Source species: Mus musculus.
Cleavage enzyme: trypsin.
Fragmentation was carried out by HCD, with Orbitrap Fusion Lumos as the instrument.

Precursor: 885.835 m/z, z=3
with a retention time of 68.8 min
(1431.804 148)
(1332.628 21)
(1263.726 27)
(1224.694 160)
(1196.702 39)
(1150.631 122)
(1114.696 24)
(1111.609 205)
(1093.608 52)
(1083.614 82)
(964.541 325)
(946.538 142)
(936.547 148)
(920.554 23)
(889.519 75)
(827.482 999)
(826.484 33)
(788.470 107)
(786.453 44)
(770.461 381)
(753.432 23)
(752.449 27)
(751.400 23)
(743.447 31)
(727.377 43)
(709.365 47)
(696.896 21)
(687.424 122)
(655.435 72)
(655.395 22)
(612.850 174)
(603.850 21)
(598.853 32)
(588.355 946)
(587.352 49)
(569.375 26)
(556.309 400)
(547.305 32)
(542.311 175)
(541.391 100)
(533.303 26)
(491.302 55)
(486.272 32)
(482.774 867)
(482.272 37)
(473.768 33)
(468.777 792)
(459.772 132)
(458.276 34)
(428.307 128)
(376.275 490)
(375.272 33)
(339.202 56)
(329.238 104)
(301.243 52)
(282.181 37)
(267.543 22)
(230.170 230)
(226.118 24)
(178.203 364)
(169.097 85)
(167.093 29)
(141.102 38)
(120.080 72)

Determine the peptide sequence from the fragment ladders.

Charge 3+ and m/z 885.835 put the neutral mass of the precursor at 2654.483 Da.

Here is the y series, read from the C-terminus and starting from water plus a proton (19.018):
y1 376.275: +357.257 = K(+229.16)
y2 491.302: +115.027 = D
y3 588.355: +97.053 = P
y4 687.424: +99.069 = V
y5 788.470: +101.046 = T
y6 889.519: +101.049 = T
y7 946.538: +57.019 = G
y8 1093.608: +147.070 = F
y9 1150.631: +57.023 = G
y? 1431.804: +281.173 = a gap that this step does not resolve
MH+ minus the last y ion: 1223.69 = a gap that this step does not resolve

b ladder as read from the N-terminus, with a proton (1.007) as the base:
b1 329.238: +328.231 = V with the terminal +229.16
b2 428.307: +99.069 = V
b3 541.391: +113.084 = L/I
b4 655.435: +114.044 = N
b5 770.461: +115.026 = D
b6 827.482: +57.021 = G
b7 964.541: +137.059 = H
b8 1111.609: +147.068 = F
b9 1224.694: +113.085 = L/I

So far the sequence reads [TMT6plex]-VVLNDGHFL[281.173]GFGTTVPDK[TMT6plex], with masses in place of the unread parts. Leu and Ile weigh the same, so both are written L.

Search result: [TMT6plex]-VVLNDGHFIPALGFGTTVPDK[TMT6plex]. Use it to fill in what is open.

The gap of 281.173 is PAL, calculated 281.174.
The peptide's calculated mass is 2654.484 Da.

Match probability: 99%
Explained peaks: {"Imm-F": 120.080, "int(PA-CO)": 141.102, "int(PA)": 169.097, "intact tag": 230.170, "int(IPA)": 282.181, "a1": 301.243, "b1": 329.238, "int(PALG)": 339.202, "y1": 376.275, "b2": 428.307, "b7++": 482.774, "int(PALGF)": 486.272, "y2": 491.302, "b3": 541.391, "y8++": 547.305, "b8++": 556.309, "y3": 588.355, "b9-H2O++": 603.850, "b9++": 612.850, "b4": 655.435, "y4": 687.424, "b11++": 696.896, "b5-H2O": 752.449, "b12++": 753.432, "b5": 770.461, "y5": 788.470, "b6": 827.482, "y6": 889.519, "a7": 936.547, "y7": 946.538, "b7": 964.541, "a8": 1083.614, "y8": 1093.608, "b8": 1111.609, "y9": 1150.631, "a9": 1196.702, "b9": 1224.694, "y12": 1431.804}